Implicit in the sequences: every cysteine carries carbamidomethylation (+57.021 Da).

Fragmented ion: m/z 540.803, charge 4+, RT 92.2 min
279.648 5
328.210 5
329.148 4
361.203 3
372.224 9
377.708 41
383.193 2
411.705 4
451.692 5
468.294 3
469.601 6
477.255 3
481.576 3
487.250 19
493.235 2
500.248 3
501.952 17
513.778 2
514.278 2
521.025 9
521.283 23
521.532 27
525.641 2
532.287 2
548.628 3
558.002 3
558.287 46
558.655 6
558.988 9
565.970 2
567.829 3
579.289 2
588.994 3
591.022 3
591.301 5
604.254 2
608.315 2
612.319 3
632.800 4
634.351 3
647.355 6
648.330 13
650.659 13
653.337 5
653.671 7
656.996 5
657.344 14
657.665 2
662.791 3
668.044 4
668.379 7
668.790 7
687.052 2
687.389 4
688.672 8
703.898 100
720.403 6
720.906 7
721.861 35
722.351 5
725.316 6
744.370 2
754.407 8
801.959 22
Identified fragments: 372.224 = y4, 487.250 = y5 +N[Deamidated], 558.287 = y6 +A, 279.648 = y6(2+), 754.407 = y8 +PV, 377.708 = y8(2+), 567.829 = y12(2+), 720.403 = y15(2+) +PAH, 668.044 = y20(3+), 687.052 = y21(3+) +G, 361.203 = b7(2+), 513.778 = b10(2+) +PAH, 647.355 = b13(2+) +PLG, 703.898 = b14(2+) +L, 469.601 = b14(3+), 501.952 = b15(3+) +P, 801.959 = b16(2+) +V, 558.655 = b17(3+) +A, 383.193 = b4-17, 514.278 = b10(2+) 13C, 558.988 = b17(3+) 13C, 668.379 = y20(3+) 13C, 687.389 = y21(3+) 13C, 720.906 = y15(2+) 13C
Suggested sequence: TGLQHLAPAHPLGLPVAN[Deamidated]GPAK (confidence 0.90)
Matched intensity: 57%
Bonds covered: 10 of 21
Protein match: Diacylglycerol kinase iota (Dgki, D3YWQ0)
Protein positions: 135-156
Organism: Mus musculus
Neutral mass: 2159.183 Da
Residues whose order the peaks leave open: L3-A7, P8-H10, P11-G13, G19-K22

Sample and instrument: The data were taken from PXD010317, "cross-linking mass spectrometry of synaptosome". The sample was taken from Mus musculus. Cross-linking mass spectrometry with the MS-cleavable cross-linker DSSO was used to map protein-protein interactions and complex architecture in synaptosome and microsome fractions from mouse hippocampus and cerebellum. Each preparation was fractionated by strong cation exchange and the later, higher-charged fractions were analysed by LC-MS. Synaptosomes/microsomes isolated by sucrose-gradient centrifugation, cross-linked with 1 mM DSSO, reduced, alkylated, Lys-C/trypsin digested, SCX fractionated; C18 reversed-phase LC on Orbitrap with CID-MS2-MS3-ETD-MS2 acquisition. Sample details: run type: fraction series; strain: C57BL/6; material: hippocampus; extract: synaptosome fraction; treatment: DSSO cross-linking; fraction: SCX fraction 17. The protease used was trypsin. The measurements used LTQ Orbitrap Elite as the mass spectrometer and CID for fragmentation.